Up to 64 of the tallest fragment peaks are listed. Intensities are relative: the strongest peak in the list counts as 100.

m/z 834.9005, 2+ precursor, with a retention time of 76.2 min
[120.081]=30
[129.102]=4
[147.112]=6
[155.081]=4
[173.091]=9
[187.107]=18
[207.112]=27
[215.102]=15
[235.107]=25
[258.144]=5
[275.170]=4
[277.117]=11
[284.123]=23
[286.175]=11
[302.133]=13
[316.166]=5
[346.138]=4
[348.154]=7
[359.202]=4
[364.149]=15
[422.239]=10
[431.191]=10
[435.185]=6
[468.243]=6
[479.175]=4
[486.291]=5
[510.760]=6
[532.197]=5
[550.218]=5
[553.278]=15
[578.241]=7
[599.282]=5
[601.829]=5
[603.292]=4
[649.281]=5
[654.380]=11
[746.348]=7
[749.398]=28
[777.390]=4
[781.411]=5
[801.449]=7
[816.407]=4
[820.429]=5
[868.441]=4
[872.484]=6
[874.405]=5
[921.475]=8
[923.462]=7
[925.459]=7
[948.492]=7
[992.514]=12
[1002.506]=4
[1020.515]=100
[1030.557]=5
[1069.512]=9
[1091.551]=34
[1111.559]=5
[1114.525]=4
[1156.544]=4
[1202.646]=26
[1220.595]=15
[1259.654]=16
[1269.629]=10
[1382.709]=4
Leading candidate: DVSFEAPSSPVMFQK
Confidence: 0.99
Other contenders: n/a
Mods: none; Elemental formula: C75H113N17O24S; Theoretical neutral mass: 1667.7865 Da; Error: -0.0 ppm; Matched intensity: 68%; Cleavages seen: 12 of 14; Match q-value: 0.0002; Protein match: Protein-export protein SecB (secB, Q9KNS8); Organism: Vibrio cholerae; Neutral mass: 1667.786 Da; Stretches of unproven order: P10-V11
Peaks accounted for: imm(F) 120.081, y1-H2O 129.102, y1 147.112, a2 187.107, internal-SF-CO 207.112, b2 215.102, internal-SF 235.107, y2-NH3 258.144, y2 275.170, internal-FE 277.117, b3-H2O 284.123, b3 302.133, internal-SFE-H2O 346.138, internal-FEA 348.154, internal-SFE 364.149, y3 422.239, b4-H2O 431.191, internal-SFEA 435.185, internal-PSSPV 468.243, y9^2+ 510.760, y4 553.278, b5 578.241, internal-PSSPVM 599.282, internal-PVMFQ 603.292, b6 649.281, y6 749.398, y14^2+ 777.390, y8 923.462, y9-H2O 1002.506, y9 1020.515, y10 1091.551, y11 1220.595

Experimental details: Sample: Vibrio cholerae O1 biovar El Tor str. N16961. Proteolysis was carried out with trypsin. Peptides were fragmented with HCD and the spectra were recorded on Q Exactive Plus.